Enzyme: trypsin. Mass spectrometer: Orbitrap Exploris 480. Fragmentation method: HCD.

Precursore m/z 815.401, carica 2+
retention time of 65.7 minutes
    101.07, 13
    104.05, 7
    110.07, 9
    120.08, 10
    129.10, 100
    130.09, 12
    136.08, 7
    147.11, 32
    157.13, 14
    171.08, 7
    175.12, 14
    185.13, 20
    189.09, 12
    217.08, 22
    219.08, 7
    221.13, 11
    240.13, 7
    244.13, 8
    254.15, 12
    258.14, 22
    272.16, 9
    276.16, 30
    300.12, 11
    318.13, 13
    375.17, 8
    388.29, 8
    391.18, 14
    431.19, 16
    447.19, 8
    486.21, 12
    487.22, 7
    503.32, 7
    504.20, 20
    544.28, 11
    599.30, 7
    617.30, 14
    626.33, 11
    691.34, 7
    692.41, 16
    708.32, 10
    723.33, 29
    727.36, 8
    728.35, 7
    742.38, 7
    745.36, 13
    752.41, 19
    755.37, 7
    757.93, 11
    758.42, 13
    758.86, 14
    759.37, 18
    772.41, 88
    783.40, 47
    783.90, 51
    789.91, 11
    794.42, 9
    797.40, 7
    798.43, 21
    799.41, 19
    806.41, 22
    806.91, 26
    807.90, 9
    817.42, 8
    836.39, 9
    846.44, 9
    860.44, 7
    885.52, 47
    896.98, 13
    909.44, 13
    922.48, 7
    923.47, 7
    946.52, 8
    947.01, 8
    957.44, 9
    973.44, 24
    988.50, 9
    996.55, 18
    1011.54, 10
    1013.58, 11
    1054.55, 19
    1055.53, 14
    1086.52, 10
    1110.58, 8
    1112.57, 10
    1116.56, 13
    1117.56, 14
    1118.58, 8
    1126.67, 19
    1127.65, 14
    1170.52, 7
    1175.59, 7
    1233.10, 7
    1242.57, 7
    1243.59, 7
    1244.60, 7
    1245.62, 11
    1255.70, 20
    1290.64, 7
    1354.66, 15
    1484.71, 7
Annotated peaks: 101.07 is immonium Q, 104.05 is immonium M, 110.07 is immonium H, 129.10 is y1-H2O+, 130.09 is y1-NH3+, 147.11 is y1+, 157.13 is a2+, 185.13 is b2+, 258.14 is y2-H2O+, 276.16 is y2+, 391.18 is y3+, 431.19 is b4+, 544.28 is b5+, 691.34 is y12-CH4SO++, 708.32 is y6+, 723.33 is y12++, 758.86 is y13++, 783.40 is precursor-CH4SO++, 783.90 is precursor-CH4SO++ isotope, 794.42 is b7+, 836.39 is y7+, 909.44 is y8-CH4SO+, 922.48 is b8+, 973.44 is y8+, 1086.52 is y9+, 1354.66 is b12+
Best candidate: IAMDLLHQGM[+15.9949]IDEK, firm
Matched intensity: 37%
Residues whose order the peaks leave open: M3-D4, G9-I11